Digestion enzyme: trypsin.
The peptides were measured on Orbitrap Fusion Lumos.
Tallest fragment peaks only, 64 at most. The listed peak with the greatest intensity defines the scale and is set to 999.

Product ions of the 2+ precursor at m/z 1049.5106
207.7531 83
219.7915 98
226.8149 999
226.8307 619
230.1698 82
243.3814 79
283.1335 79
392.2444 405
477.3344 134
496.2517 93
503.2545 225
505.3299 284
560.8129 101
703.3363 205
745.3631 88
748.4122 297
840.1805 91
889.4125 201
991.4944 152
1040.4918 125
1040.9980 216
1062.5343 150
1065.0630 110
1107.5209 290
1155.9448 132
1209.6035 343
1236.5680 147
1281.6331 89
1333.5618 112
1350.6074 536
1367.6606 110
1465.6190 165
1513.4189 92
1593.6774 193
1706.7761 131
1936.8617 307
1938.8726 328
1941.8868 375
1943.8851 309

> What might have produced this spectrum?
#1 (+304.21)-SIQDNEAFWAEQAER | 99%

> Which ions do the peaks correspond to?
1350.6074 = y11+, 392.2444 = b1+, 1209.6035 = b8+, 748.4122 = b4+, 1107.5209 = y9+, 505.3299 = b2+, 503.2545 = y4+, 1040.9980 = precursor-NH3++, 703.3363 = y6+, 889.4125 = y7+, 1593.6774 = y13+, 1465.6190 = y12+, 991.4944 = b6+, 1062.5343 = b7+, 1236.5680 = y10+, 477.3344 = a2+, 1706.7761 = y14+, 1040.4918 = precursor-H2O++, 1333.5618 = y11-NH3+